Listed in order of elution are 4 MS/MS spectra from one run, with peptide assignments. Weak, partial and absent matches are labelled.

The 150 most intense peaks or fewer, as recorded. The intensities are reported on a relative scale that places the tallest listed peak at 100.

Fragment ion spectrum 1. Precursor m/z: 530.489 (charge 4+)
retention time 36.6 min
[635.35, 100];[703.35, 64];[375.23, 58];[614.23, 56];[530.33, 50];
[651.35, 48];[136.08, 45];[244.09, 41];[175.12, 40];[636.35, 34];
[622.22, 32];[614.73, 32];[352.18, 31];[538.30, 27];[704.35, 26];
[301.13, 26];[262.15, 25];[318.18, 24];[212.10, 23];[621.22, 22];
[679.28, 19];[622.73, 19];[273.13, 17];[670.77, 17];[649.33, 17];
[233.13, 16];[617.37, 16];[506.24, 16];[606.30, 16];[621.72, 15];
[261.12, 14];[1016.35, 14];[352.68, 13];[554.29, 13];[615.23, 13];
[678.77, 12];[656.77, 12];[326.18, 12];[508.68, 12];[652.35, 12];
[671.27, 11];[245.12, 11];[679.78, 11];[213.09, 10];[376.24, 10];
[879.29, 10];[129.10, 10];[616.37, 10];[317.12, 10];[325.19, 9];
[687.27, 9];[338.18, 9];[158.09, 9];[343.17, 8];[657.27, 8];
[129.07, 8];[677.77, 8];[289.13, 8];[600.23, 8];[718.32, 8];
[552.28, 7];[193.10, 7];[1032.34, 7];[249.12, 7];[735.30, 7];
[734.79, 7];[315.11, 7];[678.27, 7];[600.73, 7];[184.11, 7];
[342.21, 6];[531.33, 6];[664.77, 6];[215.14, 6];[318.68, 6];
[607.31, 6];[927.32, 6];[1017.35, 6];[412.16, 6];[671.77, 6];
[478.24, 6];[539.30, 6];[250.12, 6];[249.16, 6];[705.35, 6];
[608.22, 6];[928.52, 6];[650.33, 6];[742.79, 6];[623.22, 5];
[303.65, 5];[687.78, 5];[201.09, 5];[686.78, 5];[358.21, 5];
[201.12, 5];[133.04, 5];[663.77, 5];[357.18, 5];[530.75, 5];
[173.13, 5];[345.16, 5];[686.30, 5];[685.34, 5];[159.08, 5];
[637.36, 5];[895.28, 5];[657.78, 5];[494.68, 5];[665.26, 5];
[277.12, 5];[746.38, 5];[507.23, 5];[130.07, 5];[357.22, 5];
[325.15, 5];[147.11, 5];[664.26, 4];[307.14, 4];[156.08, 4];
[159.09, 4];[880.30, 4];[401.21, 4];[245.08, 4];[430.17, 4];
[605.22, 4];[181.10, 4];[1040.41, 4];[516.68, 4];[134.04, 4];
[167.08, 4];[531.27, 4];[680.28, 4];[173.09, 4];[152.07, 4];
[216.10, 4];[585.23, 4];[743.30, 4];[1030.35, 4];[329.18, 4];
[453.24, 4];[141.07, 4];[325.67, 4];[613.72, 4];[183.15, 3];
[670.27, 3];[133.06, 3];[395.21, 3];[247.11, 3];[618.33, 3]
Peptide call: HYEC(+57.02)SSDHP(+15.99)NLQPYLSR (55%); alternatively HYEC(+57.02)SSDH(+15.99)PNLQPYLSR (10%); alternatively HYEC(+57.02)SSDHPNLQP(+15.99)YLSR (5%)
Fragment matches (top candidate): 175.12 (y1), 262.15 (y2), 375.23 (y3), 538.30 (y4), 635.35 (y5), 318.18 (y5²⁺), 301.13 (b2), 430.17 (b3), 879.29 (b7), 1016.35 (b8), 508.68 (b8²⁺), 622.22 (b10²⁺), 678.77 (b11²⁺), 742.79 (b12²⁺), 158.09 (y1-NH3), 245.12 (y2-NH3), 357.22 (y3-H2O), 358.21 (y3-NH3), 618.33 (y5-NH3), 746.38 (y6-NH3), 412.16 (b3-H2O), 273.13 (a2), 453.24 (internal NLQP), 478.24 (internal HP(+15.99)NL), 133.04 (immonium C(cam)), 136.08 (immonium Y), 318.68 (y5²⁺ 13C), 376.24 (y3 13C), 539.30 (y4 13C), 622.73 (b10²⁺ 13C), 623.22 (b10²⁺ 13C2), 636.35 (y5 13C), 637.36 (y5 13C2), 743.30 (b12²⁺ 13C), 1017.35 (b8 13C)

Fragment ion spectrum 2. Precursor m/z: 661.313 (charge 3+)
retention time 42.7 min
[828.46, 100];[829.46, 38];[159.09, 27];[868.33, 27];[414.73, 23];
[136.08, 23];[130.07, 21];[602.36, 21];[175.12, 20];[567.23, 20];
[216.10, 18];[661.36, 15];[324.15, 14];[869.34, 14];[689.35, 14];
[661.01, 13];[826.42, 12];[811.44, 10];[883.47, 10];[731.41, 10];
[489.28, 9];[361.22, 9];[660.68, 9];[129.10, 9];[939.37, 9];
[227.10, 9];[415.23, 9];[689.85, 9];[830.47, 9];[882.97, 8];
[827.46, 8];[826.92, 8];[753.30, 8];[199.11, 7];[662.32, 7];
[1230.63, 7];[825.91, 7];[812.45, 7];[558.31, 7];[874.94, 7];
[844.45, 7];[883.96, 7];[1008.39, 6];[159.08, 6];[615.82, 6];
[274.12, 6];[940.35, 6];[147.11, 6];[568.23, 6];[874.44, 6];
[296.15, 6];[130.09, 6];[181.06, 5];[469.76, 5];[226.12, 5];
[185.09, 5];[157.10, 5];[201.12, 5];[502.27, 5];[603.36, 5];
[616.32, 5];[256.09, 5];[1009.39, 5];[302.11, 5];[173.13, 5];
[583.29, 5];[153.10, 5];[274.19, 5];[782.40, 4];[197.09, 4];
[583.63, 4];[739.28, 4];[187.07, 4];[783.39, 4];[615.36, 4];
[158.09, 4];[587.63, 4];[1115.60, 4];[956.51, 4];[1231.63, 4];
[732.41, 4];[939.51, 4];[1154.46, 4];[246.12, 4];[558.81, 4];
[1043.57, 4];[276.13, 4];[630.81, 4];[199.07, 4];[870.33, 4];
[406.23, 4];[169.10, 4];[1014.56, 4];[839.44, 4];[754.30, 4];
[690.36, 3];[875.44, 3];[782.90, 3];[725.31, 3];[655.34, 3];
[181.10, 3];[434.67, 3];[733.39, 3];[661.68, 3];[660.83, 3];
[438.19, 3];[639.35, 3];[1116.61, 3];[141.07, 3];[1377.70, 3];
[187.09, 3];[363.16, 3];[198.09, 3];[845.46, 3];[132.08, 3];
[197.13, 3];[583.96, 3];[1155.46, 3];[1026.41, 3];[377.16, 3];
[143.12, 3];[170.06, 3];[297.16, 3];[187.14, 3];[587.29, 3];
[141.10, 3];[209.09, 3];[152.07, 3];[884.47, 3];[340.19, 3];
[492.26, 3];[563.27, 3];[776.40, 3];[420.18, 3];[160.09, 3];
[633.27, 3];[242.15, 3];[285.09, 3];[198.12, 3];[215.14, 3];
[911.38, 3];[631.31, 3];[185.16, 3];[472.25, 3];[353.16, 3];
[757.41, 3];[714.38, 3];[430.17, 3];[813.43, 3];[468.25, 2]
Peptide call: HWNEWDASQPQ(+0.98)LQSVR (99%)
Elemental formula: C87H124N26O28
Fragment matches: 175.12 (y1), 274.19 (y2), 361.22 (y3), 489.28 (y4), 602.36 (y5), 731.41 (y6), 828.46 (y7), 414.73 (y7²⁺), 956.51 (y8), 324.15 (b2), 438.19 (b3), 567.23 (b4), 753.30 (b5), 377.16 (b5²⁺), 868.33 (b6), 434.67 (b6²⁺), 939.37 (b7), 1026.41 (b8), 1154.46 (b9), 158.09 (y1-NH3), 472.25 (y4-NH3), 714.38 (y6-NH3), 811.44 (y7-NH3), 406.23 (y7-NH3²⁺), 469.76 (y8-H2O²⁺), 420.18 (b3-H2O), 1008.39 (b8-H2O), 296.15 (a2), 911.38 (a7), 141.07 (internal AS-H2O), 159.08 (internal AS), 187.07 (internal DA), 198.09 (internal SQ-H2O), 198.12 (internal QP-CO), 199.11 (internal PQ(+0.98)-CO), 216.10 (internal SQ), 226.12 (internal QP), 227.10 (internal PQ(+0.98)), 242.15 (internal LQ), 274.12 (internal WD-CO), 302.11 (internal WD), 340.19 (internal PQ(+0.98)L), 430.17 (internal WNE), 468.25 (internal QPQ(+0.98)L), 159.09 (immonium W), 160.09 (immonium W 13C), 415.23 (y7²⁺ 13C), 568.23 (b4 13C), 603.36 (y5 13C), 732.41 (y6 13C), 754.30 (b5 13C), 812.45 (y7-NH3 13C), 829.46 (y7 13C), 830.47 (y7 13C2), 869.34 (b6 13C), 1009.39 (b8-H2O 13C), 1155.46 (b9 13C)

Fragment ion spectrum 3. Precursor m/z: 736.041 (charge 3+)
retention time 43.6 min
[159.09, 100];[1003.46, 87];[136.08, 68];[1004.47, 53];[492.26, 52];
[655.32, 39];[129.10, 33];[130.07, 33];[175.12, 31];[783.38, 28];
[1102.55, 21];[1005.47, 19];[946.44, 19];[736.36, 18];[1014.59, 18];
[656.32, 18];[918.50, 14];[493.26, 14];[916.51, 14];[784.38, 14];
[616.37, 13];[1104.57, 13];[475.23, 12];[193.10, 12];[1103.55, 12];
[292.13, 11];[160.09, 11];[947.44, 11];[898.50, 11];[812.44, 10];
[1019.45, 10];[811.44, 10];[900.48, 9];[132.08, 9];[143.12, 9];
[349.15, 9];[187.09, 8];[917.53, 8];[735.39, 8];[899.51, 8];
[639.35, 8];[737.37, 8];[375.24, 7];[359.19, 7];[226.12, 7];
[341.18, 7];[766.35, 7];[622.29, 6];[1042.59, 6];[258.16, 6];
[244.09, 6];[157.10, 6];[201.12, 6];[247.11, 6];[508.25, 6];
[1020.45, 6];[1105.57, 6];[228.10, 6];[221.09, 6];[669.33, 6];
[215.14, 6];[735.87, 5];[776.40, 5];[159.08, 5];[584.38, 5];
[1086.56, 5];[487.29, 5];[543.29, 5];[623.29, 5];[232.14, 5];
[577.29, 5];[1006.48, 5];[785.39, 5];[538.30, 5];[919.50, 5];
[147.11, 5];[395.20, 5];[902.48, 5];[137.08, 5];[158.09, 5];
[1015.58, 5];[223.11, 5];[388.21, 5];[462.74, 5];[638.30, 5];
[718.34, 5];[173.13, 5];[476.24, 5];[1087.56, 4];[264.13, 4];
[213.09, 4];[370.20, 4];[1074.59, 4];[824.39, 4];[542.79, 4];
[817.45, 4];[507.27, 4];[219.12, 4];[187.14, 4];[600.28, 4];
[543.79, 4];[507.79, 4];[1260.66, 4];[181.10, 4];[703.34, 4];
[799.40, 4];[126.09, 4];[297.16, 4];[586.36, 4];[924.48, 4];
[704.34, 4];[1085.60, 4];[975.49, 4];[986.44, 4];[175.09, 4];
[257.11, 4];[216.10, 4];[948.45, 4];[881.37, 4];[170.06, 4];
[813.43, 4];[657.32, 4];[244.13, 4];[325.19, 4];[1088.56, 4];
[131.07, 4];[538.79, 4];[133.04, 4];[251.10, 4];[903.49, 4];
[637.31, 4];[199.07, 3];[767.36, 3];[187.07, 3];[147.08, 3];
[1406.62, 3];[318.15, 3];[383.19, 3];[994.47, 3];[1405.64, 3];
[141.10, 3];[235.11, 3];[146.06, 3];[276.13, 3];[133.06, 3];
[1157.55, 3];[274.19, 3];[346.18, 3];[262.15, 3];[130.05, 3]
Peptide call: not identified

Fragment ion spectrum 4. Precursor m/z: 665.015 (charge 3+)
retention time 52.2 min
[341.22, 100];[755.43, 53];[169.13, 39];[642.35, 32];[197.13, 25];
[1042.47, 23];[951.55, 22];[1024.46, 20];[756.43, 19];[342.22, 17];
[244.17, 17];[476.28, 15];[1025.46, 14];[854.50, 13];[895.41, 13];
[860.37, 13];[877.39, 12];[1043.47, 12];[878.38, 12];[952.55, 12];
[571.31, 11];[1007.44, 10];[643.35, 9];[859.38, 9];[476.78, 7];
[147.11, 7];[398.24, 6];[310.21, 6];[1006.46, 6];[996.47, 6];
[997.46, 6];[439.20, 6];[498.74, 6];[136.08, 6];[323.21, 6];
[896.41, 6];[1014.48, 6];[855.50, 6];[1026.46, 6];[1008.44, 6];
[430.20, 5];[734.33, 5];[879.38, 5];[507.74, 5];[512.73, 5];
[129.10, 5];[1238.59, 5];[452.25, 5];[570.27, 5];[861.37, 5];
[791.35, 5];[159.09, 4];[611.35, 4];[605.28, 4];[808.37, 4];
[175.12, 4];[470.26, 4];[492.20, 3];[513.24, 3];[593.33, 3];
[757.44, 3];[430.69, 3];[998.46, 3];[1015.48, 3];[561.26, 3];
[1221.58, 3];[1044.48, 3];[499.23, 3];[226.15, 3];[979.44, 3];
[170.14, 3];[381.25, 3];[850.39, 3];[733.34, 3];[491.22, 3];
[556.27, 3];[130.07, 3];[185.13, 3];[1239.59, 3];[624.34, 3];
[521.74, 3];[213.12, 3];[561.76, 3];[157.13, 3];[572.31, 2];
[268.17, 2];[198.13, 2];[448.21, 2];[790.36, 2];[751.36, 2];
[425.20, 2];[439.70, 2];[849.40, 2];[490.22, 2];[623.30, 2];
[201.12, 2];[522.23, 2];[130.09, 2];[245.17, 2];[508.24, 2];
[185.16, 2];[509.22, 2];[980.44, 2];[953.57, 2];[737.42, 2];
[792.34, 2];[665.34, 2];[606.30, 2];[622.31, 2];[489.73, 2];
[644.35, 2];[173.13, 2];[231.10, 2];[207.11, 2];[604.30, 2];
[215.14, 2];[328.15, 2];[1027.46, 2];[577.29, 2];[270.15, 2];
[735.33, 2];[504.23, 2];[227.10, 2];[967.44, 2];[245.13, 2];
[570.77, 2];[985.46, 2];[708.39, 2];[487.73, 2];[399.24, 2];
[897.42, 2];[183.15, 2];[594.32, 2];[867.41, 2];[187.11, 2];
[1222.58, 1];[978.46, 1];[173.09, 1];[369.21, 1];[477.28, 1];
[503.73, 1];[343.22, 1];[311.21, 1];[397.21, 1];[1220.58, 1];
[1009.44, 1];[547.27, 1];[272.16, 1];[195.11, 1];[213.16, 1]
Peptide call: QWH(+57.02)LEGSFPVLATEPPK (50%); alternatively (+57.02)-QWHLEGSFPVLATEPPK (20%)
Fragment matches (top candidate): 147.11 (y1), 244.17 (y2), 341.22 (y3), 470.26 (y4), 571.31 (y5), 642.35 (y6), 755.43 (y7), 854.50 (y8), 951.55 (y9), 476.28 (y9²⁺), 593.33 (y11²⁺), 509.22 (b3), 622.31 (b4), 751.36 (b5), 808.37 (b6), 895.41 (b7), 448.21 (b7²⁺), 1042.47 (b8), 521.74 (b8²⁺), 570.27 (b9²⁺), 1238.59 (b10), 129.10 (y1-H2O), 130.09 (y1-NH3), 226.15 (y2-H2O), 323.21 (y3-H2O), 452.25 (y4-H2O), 624.34 (y6-H2O), 737.42 (y7-H2O), 369.21 (y7-H2O²⁺), 491.22 (b3-H2O), 492.20 (b3-NH3), 604.30 (b4-H2O), 605.28 (b4-NH3), 733.34 (b5-H2O), 734.33 (b5-NH3), 790.36 (b6-H2O), 791.35 (b6-NH3), 877.39 (b7-H2O), 878.38 (b7-NH3), 439.20 (b7-H2O²⁺), 1024.46 (b8-H2O), 512.73 (b8-H2O²⁺), 561.26 (b9-H2O²⁺), 1220.58 (b10-H2O), 1221.58 (b10-NH3), 867.41 (a7), 1014.48 (a8), 157.13 (internal LA-CO), 169.13 (internal PV-CO), 173.09 (internal AT), 185.13 (internal LA), 185.16 (internal VL-CO), 195.11 (internal PP), 197.13 (internal PV), 213.16 (internal VL), 227.10 (internal EP), 231.10 (internal TE), 245.13 (internal FP), 310.21 (internal PVL), 328.15 (internal TEP), 381.25 (internal PVLA), 425.20 (internal TEPP), 159.09 (immonium W), 170.14 (internal PV-CO 13C), 198.13 (internal PV 13C), 245.17 (y2 13C), 311.21 (internal PVL 13C), 342.22 (y3 13C), 343.22 (y3 13C2), 439.70 (b7-H2O²⁺ 13C), 476.78 (y9²⁺ 13C), 477.28 (y9²⁺ 13C2), 513.24 (b8-H2O²⁺ 13C), 561.76 (b9-H2O²⁺ 13C), 570.77 (b9²⁺ 13C), 572.31 (y5 13C), 643.35 (y6 13C), 644.35 (y6 13C2), 735.33 (b5-NH3 13C), 756.43 (y7 13C), 757.44 (y7 13C2), 855.50 (y8 13C), 896.41 (b7 13C), 952.55 (y9 13C), 1015.48 (a8 13C), 1025.46 (b8-H2O 13C), 1026.46 (b8-H2O 13C2), 1027.46 (b8-H2O 13C3), 1043.47 (b8 13C), 1044.48 (b8 13C2), 1222.58 (b10-NH3 13C), 1239.59 (b10 13C)

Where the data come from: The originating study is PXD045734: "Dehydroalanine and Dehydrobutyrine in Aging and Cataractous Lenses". The sample derives from Homo sapiens. Experimental condition: material: lens fiber cells; extract: urea-insoluble fraction; lens region: inner nucleus. Enzymatic digestion was performed using trypsin. MS/MS on Q Exactive, fragmentation by HCD.